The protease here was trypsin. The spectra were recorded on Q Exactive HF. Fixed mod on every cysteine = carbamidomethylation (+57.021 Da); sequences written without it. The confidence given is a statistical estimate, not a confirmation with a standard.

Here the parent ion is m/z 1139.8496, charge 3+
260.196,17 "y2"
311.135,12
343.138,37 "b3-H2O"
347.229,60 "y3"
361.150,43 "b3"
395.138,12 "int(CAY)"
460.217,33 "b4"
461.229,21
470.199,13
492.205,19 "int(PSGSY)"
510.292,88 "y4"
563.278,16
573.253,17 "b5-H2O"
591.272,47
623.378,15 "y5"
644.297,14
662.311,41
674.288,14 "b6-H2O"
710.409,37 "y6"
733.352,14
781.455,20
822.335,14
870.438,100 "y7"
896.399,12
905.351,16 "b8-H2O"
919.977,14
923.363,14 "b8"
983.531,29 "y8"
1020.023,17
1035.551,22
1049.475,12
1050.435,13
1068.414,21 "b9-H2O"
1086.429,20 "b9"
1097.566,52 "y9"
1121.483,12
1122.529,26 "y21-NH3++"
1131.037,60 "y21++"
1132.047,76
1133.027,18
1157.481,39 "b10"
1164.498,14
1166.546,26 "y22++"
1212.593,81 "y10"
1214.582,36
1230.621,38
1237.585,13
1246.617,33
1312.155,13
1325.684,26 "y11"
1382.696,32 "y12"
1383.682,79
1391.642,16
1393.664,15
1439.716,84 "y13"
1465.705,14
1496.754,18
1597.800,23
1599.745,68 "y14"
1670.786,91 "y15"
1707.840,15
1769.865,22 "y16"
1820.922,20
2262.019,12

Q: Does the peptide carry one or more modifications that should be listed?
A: Nope.

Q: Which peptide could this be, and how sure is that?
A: SSWVMTCAYAPSGSYVACGGLDNICSIYSLK
ID confidence: 99%
Other candidates: -

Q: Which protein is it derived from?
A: Guanine nucleotide-binding protein G(I)/G(S)/G(T) subunit beta-1 (A0A7M7QLJ8), residues 97 to 127 (not unique: other genes encoding it, 1).

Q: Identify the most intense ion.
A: At m/z 870.438 the ion is y7, which denotes the last 7 residues (CSIYSLK), charge 1+.

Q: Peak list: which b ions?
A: b3, b4, b8, b9 and b10.